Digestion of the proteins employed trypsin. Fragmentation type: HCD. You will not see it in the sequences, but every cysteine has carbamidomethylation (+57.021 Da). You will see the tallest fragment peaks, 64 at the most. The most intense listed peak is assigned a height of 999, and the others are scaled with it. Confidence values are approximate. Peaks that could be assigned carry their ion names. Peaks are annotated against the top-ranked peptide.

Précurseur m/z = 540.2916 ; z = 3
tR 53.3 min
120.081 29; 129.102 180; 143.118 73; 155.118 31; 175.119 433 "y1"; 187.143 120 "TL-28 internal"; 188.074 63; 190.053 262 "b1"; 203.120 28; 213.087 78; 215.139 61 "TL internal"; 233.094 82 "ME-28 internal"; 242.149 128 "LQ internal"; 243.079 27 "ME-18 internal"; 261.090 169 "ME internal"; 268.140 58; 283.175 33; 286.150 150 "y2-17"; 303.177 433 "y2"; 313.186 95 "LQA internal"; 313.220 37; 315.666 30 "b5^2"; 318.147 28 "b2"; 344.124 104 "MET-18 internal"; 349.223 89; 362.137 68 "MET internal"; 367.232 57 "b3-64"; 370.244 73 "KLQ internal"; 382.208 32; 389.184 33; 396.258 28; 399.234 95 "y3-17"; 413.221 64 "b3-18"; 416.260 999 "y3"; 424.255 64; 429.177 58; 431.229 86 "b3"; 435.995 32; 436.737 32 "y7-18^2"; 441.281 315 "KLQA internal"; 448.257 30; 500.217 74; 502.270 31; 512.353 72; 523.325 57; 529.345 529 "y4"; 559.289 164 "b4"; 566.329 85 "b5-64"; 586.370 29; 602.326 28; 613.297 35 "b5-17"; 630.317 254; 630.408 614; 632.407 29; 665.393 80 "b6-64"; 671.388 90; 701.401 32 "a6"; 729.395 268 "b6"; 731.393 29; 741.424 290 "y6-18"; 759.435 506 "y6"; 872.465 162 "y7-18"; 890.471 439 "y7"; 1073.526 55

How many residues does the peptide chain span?
Peptide length = 13 residues.

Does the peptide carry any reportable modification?
Affirmative: acetylation on the N-terminus and oxidation on M1.

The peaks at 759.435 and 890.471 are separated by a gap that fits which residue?
gap=131.036; residue=methionine (M); residue mass=131.040

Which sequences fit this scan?
[Acetyl]-M[Oxidation]KLQAVMETLLQR [almost certain]